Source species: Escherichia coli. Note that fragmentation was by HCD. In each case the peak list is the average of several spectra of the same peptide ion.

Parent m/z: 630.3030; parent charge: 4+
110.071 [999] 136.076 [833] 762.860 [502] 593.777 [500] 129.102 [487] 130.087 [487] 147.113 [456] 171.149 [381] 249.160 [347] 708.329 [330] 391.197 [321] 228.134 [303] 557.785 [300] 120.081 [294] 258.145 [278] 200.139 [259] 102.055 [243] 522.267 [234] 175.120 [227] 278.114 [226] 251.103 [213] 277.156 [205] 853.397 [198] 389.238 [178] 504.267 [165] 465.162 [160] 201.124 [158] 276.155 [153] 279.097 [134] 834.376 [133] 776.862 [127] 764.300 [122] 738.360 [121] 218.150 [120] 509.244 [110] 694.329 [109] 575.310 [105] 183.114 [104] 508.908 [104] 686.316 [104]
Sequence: LYNIVPYGIDATGHIDYADLEK, carrying a potassium ion in place of a proton (+37.956 Da) at an undetermined site, probable
Peak assignments: {"imm(E)": 102.06, "imm(H)": 110.07, "y1-H2O": 129.10, "y1-NH3": 130.09, "imm(Y)": 136.08, "y1": 147.11, "internal NI-CO": 200.14, "internal NI": 228.13, "a2": 249.16, "internal DY-CO": 251.10, "y2-H2O": 258.15, "y2": 276.16, "b2": 277.16, "internal YN": 278.11, "internal DY": 279.10, "y3": 389.24, "b3": 391.20, "internal DYAD": 465.16, "y5": 575.31, "y6": 738.36, "b14 2+": 776.86, "y7": 853.40}